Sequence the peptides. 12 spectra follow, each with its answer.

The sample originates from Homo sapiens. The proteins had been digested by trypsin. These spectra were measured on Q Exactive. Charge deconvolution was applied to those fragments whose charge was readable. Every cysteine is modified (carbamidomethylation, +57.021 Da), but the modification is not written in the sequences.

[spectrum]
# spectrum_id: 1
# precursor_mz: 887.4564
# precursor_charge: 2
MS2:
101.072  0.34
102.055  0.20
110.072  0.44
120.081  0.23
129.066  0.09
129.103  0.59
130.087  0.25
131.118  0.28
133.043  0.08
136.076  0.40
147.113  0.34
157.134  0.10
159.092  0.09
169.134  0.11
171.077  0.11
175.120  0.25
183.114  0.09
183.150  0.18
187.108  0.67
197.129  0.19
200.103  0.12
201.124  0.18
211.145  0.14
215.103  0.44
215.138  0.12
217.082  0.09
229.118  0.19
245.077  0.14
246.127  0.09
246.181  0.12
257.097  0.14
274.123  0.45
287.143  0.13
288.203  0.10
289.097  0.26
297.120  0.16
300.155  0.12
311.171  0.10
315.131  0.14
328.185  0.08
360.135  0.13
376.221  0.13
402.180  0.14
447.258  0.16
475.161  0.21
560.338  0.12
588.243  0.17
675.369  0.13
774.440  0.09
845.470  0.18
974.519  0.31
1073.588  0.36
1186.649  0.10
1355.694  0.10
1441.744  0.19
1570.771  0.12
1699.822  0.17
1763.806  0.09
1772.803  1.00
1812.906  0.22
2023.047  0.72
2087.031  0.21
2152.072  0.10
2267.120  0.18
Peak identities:
147.113 → y1
376.221 → y4
447.258 → y5
560.338 → y6
675.369 → y7
774.440 → y8
845.470 → y9
974.519 → y10
1073.588 → y11
274.123 → b2
402.180 → b3
588.243 → b5
129.103 → y1-18
130.087 → y1-17
201.124 → y2-17
1355.694 → y14-17
246.127 → a2
300.155 → internal-ADI
315.131 → internal-QAD
328.185 → internal-DIV
360.135 → internal-CQA
475.161 → internal-CQAD
101.072 → imm. Q
102.055 → imm. E
133.043 → imm. C(cam)
Leading candidate: ICQADIVEAVDIASAAK
Reliability: 0.99
Mods: only the fixed ones
Cleavages seen: 12 of 16
Observed mass: 1772.898 Da
Order not fixed by the main ion series: I1-C2, A4-D5, S14-A16

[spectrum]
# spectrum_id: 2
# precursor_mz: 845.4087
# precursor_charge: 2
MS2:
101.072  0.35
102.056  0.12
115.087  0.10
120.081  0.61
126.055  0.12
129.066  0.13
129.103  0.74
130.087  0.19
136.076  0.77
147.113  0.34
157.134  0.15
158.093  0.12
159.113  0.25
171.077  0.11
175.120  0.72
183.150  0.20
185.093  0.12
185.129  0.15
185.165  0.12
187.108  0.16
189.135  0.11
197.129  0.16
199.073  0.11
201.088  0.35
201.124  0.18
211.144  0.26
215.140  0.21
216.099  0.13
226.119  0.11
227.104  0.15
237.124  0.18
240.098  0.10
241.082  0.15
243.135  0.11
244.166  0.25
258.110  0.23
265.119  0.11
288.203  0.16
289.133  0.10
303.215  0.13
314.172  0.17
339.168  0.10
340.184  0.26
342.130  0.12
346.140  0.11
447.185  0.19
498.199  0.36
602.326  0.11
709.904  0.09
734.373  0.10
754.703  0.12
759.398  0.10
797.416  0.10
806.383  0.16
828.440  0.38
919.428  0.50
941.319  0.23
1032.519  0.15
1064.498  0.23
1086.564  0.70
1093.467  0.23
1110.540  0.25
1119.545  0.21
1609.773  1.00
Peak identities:
175.120 → y1
602.326 → y5
919.428 → y8
1032.519 → y9
1119.545 → y10
185.129 → b2
158.093 → y1-17
157.134 → a2
101.072 → imm. Q
102.056 → imm. E
Leading candidate: ALQEESLGMEAQVER
Reliability: 0.85
Not ruled out: something else [0.15]
Mods: none
Cleavages seen: 6 of 14
Observed mass: 1688.803 Da
Order not fixed by the main ion series: A1-L2, Q3-E5, G8-E10, A11-E14

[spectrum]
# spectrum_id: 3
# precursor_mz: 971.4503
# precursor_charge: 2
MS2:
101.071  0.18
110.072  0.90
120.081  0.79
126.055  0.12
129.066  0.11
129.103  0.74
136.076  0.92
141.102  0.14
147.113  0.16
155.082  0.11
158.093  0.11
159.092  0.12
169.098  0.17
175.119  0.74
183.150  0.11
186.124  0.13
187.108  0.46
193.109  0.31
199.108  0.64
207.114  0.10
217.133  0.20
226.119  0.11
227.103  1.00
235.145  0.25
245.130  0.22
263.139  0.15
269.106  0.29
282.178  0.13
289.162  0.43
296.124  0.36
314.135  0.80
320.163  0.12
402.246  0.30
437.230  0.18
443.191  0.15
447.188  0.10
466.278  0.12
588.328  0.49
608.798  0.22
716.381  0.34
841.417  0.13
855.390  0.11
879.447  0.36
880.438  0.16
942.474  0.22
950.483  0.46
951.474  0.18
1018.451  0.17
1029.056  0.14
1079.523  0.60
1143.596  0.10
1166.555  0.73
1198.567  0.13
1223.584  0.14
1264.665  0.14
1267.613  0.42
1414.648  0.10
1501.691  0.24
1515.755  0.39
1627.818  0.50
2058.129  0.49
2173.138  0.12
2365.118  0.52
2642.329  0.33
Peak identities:
175.119 → y1
289.162 → y2
402.246 → y3
588.328 → y4
716.381 → y5
879.447 → y6
950.483 → y7
1079.523 → y8
1166.555 → y9
1267.613 → y10
1414.648 → y11
1501.691 → y12
158.093 → y1-17
855.390 → y14-18^2+
187.108 → a2
296.124 → internal-PES-18
314.135 → internal-PES
101.071 → imm. Q
120.081 → imm. F
136.076 → imm. Y
159.092 → imm. W
Leading candidate: DVPESFTSEAYQWLNR
Reliability: 0.99
Mods: none
Cleavages seen: 12 of 15
Observed mass: 1940.886 Da
Order not fixed by the main ion series: D1-E4

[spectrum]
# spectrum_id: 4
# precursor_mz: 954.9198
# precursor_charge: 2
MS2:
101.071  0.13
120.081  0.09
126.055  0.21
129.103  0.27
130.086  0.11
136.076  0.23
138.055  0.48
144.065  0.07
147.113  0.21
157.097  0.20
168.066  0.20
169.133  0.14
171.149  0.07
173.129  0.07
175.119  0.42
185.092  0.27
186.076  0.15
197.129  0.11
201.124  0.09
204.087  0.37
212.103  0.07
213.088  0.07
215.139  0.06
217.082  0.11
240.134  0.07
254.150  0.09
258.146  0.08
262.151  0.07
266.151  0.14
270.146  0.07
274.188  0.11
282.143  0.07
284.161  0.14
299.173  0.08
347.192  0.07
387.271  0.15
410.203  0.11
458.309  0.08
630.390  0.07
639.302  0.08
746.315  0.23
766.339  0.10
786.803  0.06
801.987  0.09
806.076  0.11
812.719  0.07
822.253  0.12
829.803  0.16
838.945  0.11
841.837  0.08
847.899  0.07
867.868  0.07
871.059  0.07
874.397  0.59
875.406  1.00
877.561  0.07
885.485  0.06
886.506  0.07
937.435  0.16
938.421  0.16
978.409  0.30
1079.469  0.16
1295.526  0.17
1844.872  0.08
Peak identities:
147.113 → y1
347.192 → y3
766.339 → y7
1079.469 → y10
185.092 → b2
284.161 → b3
129.103 → y1-18
130.086 → y1-17
258.146 → y2-18
266.151 → b3-18
157.097 → a2
Leading candidate: SPVGCLSETPDSSNMAEK
Reliability: 0.90
Mods: only the fixed ones
Cleavages seen: 6 of 17
Observed mass: 1907.825 Da
Order not fixed by the main ion series: S1-P2, G4-E8, T9-D11, S12-M15, A16-E17

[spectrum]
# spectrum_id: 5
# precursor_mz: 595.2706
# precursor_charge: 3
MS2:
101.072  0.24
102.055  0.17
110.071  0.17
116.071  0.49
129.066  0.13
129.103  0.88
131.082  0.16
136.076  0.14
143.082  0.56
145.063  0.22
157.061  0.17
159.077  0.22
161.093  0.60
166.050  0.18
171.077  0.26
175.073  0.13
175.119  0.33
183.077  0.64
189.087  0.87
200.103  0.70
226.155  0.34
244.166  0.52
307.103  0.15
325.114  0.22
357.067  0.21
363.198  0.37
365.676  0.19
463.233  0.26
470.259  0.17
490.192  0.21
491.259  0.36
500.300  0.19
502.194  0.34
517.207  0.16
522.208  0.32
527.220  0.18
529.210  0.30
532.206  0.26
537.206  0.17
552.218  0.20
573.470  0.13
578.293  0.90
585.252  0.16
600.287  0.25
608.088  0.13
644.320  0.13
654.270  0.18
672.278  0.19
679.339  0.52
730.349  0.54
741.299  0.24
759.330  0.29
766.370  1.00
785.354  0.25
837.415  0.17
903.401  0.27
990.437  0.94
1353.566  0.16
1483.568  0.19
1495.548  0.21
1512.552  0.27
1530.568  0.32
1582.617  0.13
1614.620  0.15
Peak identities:
175.119 → y1
363.198 → y3
491.259 → y4
578.293 → y5
679.339 → y6
766.370 → y7
837.415 → y8
189.087 → b2
171.077 → b2-18
161.093 → a2
585.252 → internal-PKEDD
101.072 → imm. Q
102.055 → imm. E
Leading candidate: STPKEDDSSASTSQSTR
Reliability: 0.99
Mods: none
Cleavages seen: 8 of 16
Observed mass: 1782.790 Da
Order not fixed by the main ion series: S1-T2, P3-S9, S15-T16

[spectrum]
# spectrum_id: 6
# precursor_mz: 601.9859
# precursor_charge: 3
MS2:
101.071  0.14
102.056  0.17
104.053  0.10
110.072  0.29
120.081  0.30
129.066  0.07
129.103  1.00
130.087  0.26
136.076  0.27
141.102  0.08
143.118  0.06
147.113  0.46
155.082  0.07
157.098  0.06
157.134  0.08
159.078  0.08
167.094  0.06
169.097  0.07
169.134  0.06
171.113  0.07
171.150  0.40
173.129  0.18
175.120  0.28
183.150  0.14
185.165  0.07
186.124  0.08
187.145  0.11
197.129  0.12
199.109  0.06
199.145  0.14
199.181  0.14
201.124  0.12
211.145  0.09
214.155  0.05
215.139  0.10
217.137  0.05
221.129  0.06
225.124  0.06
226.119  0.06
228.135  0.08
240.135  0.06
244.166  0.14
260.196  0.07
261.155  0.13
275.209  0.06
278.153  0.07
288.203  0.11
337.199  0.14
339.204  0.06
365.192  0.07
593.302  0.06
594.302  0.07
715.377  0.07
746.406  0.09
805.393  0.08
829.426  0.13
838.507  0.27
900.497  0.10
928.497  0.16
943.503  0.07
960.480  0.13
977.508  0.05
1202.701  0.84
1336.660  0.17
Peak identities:
147.113 → y1
260.196 → y2
215.139 → b2
593.302 → b11^2+
829.426 → b16^2+
129.103 → y1-18
130.087 → y1-17
197.129 → b2-18
187.145 → a2
101.071 → imm. Q
Leading candidate: TISPLDRLSDSSSQGLK
Reliability: 0.90
Mods: none
Cleavages seen: 4 of 16
Observed mass: 1802.936 Da
Order not fixed by the main ion series: T1-I2, S3-S11, S12-G15

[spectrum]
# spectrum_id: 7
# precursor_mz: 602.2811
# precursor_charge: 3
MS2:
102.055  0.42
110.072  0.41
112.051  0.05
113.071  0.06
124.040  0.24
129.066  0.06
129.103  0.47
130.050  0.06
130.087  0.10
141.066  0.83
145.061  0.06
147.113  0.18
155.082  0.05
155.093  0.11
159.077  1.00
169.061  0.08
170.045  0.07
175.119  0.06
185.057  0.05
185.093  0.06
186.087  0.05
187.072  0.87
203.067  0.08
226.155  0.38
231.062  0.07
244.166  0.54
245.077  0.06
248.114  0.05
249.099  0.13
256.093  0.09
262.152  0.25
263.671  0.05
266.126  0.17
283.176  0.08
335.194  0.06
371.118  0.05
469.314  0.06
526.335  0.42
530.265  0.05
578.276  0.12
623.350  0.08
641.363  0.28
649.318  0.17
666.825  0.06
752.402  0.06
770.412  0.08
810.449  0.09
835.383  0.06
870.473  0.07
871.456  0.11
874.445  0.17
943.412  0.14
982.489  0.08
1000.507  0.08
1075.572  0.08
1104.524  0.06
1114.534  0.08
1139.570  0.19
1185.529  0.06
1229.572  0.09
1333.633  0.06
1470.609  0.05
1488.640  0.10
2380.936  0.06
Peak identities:
147.113 → y1
335.194 → y3
578.276 → y6
649.318 → y7
835.383 → y9
530.265 → b6
129.103 → y1-18
130.087 → y1-17
102.055 → imm. E
Leading candidate: KAGGTDAPSANGEAGGESTK
Reliability: 0.90
Mods: none
Cleavages seen: 6 of 19
Observed mass: 1803.821 Da
Order not fixed by the main ion series: K1-D6, A7-N11, G12-E13, G15-E17, S18-T19

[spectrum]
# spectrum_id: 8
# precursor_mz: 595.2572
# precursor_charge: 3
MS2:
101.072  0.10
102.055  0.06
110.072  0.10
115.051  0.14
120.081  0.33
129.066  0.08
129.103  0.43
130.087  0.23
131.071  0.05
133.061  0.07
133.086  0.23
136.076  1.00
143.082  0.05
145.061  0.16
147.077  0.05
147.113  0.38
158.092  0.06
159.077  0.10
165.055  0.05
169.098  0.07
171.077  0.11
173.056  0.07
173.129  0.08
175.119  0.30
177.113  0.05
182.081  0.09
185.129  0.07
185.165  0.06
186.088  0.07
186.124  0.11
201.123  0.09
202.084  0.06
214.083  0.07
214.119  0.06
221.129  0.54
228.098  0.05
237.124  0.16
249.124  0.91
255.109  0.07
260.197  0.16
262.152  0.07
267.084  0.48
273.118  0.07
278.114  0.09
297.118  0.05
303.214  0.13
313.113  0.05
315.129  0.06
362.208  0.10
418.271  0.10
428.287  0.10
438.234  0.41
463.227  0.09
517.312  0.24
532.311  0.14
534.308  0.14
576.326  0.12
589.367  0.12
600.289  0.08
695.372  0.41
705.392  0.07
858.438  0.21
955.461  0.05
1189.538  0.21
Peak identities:
175.119 → y1
262.152 → y2
463.227 → y5
600.289 → y6
186.088 → b2
273.118 → b3
255.109 → b3-18
101.072 → a1
158.092 → a2
110.072 → imm. H
136.076 → imm. Y
Leading candidate: QGSSAGSSSSYGQHGSGSR
Reliability: 0.90
Mods: none
Cleavages seen: 6 of 18
Observed mass: 1782.750 Da
Order not fixed by the main ion series: Q1-G2, S4-Q13, G15-G17

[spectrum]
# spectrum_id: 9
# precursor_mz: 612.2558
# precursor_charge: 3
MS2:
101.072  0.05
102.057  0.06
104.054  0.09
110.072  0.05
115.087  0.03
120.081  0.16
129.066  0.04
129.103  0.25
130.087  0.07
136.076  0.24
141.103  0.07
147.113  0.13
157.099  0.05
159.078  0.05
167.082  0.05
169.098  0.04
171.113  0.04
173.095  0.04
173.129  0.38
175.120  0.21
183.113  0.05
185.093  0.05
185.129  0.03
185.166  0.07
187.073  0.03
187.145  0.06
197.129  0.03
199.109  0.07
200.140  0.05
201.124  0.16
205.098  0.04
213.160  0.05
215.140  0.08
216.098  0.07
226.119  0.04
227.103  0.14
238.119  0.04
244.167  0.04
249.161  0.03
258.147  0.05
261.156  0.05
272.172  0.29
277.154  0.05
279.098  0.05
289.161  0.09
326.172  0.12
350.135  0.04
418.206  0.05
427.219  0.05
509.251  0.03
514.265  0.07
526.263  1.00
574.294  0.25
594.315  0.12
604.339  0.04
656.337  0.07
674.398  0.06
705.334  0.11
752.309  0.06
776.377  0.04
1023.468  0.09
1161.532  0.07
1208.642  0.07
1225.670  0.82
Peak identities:
175.120 → y1
289.161 → y2
418.206 → y3
574.294 → y5
705.334 → y6
776.377 → y7
279.098 → b2
350.135 → b3
104.054 → imm. M
120.081 → imm. F
136.076 → imm. Y
Leading candidate: YDAFGEDSSSAMGVENR
Reliability: 0.99
Mods: none
Cleavages seen: 8 of 16
Observed mass: 1833.746 Da
Order not fixed by the main ion series: Y1-D2, F4-S10, G13-V14

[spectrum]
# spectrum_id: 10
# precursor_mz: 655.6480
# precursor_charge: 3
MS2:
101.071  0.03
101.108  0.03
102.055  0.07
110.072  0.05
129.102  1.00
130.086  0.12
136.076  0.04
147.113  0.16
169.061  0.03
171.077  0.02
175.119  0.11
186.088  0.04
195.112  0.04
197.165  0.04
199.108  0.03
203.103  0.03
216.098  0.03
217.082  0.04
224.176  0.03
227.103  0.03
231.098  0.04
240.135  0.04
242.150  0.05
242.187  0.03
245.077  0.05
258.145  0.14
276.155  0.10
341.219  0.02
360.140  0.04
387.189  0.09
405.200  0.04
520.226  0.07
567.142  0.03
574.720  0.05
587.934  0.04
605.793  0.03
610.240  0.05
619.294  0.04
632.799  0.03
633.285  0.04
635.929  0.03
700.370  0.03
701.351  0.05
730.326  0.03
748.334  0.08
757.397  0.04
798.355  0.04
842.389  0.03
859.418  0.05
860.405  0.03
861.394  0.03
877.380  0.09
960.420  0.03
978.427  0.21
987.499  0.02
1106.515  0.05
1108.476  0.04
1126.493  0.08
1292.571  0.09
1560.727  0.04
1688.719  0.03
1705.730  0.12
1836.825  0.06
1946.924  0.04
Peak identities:
147.113 → y1
276.155 → y2
405.200 → y3
203.103 → y3^2+
520.226 → y4
619.294 → y5
748.334 → y6
877.380 → y7
978.427 → y8
1106.515 → y9
632.799 → y11^2+
798.355 → y14^2+
1836.825 → y16
242.187 → b2
701.351 → b6
859.418 → b8
987.499 → b9
1560.727 → b14
129.102 → y1-18
130.086 → y1-17
258.145 → y2-18
387.189 → y3-18
730.326 → y6-18
960.420 → y8-18
1705.730 → y15-18
224.176 → b2-18
842.389 → b8-17
101.108 → a1
216.098 → internal-QS
217.082 → internal-SE
231.098 → internal-TE
242.150 → internal-LQ
245.077 → internal-ED
360.140 → internal-TEE
101.071 → imm. Q
102.055 → imm. E
Leading candidate: KLQSEDSAKTEEVDEEK
Reliability: 0.99
Mods: none
Cleavages seen: 13 of 16
Observed mass: 1963.922 Da
Order not fixed by the main ion series: S4-D6, S7-A8

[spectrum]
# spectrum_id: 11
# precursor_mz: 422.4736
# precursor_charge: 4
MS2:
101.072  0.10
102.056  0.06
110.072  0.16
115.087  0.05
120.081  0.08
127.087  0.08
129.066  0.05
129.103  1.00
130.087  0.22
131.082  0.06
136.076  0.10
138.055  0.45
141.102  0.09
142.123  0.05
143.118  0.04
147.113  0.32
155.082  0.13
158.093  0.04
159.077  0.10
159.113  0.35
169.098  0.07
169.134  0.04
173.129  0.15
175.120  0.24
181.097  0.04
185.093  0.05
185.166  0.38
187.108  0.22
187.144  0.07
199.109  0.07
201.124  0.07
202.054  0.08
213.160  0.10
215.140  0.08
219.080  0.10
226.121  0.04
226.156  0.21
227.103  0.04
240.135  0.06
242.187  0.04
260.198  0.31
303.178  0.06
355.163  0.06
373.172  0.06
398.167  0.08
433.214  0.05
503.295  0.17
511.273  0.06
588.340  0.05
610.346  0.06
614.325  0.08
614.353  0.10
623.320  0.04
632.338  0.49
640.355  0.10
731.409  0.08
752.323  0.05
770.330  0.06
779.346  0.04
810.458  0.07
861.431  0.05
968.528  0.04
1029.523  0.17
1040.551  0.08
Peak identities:
147.113 → y1
260.198 → y2
861.431 → y8
1029.523 → y10
219.080 → b2
433.214 → b4
129.103 → y1-18
130.087 → y1-17
242.187 → y2-18
614.353 → y5-18
155.082 → b2-64
640.355 → b6-18
102.056 → imm. E
Leading candidate: AM[Oxidation]LTPKPAGGDEKDIK
Reliability: 0.90
Mods: oxidation on M2
Cleavages seen: 6 of 15
Observed mass: 1685.865 Da
Order not fixed by the main ion series: A1-M2, L3-T4, P5-K6, P7-A8, G9-D14

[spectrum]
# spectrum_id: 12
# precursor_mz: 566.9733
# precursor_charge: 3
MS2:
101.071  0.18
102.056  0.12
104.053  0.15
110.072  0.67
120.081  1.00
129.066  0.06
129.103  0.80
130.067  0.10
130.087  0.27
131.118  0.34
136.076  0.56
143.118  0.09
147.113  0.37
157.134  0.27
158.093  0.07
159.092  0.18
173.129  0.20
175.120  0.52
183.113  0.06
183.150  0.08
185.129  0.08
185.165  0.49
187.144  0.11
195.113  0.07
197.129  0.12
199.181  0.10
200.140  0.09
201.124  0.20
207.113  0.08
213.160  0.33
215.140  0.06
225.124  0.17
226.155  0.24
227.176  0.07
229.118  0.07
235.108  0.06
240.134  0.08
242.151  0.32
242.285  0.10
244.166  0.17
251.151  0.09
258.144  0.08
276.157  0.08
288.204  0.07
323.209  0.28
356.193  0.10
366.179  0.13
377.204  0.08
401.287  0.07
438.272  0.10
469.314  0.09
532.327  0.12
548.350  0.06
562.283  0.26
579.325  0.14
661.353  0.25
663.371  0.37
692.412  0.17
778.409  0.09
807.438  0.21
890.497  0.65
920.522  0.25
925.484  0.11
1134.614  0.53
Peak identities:
147.113 → y1
276.157 → y2
377.204 → y3
562.283 → y5
661.353 → y6
185.129 → b2
778.409 → b7
925.484 → b8
129.103 → y1-18
130.087 → y1-17
258.144 → y2-18
130.067 → y2-17^2+
157.134 → a2
366.179 → internal-DLH
101.071 → imm. Q
102.056 → imm. E
110.072 → imm. H
120.081 → imm. F
Leading candidate: ALDLHLDFIVGQTEK
Reliability: 0.99
Mods: none
Cleavages seen: 8 of 14
Observed mass: 1697.898 Da
Order not fixed by the main ion series: A1-L2, D3-D7, G11-Q12